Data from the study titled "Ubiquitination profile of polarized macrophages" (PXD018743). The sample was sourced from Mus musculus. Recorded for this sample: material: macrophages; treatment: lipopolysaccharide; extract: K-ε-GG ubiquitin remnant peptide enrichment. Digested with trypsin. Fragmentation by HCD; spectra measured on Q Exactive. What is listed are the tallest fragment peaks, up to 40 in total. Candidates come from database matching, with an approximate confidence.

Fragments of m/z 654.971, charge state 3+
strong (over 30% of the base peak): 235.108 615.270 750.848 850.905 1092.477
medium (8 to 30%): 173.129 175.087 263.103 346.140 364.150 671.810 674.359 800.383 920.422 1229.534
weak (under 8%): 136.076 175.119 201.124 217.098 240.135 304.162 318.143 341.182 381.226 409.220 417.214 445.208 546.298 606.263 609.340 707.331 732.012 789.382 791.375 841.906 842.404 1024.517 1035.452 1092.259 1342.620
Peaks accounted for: 173.129 is int(TV-CO), 175.119 is y(1), 201.124 is int(TV), 235.108 is a(2), 263.103 is b(2), 304.162 is y(2), 346.140 is b(3)-H2O, 364.150 is b(3), 409.220 is int(SALH), 445.208 is b(4)-H2O, 546.298 is y(3), 606.263 is y(9)-H2O++, 615.270 is y(9)++, 671.810 is y(10)++, 674.359 is y(4), 707.331 is y(11)++, 750.848 is y(12)++, 789.382 is y(5), 791.375 is y(13)-H2O++, 800.383 is y(13)++, 841.906 is y(14)-H2O++, 842.404 is y(14)-H2O++ isotope, 850.905 is y(14)++, 920.422 is y(6), 1035.452 is y(7), 1092.477 is y(8), 1229.534 is y(9), 1342.620 is y(10)
Leading candidate: DFTVSALHGDMDQK(gg)ER
Confidence: 0.99
Molecular formula: C81H127N25O30S
Monoisotopic mass: 1961.8901 Da
Explained intensity: 92%
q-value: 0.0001
Protein: Eukaryotic initiation factor 4A-II (Eif4a2, P10630)
Location: 297-312
Order taken from the database: D1-F2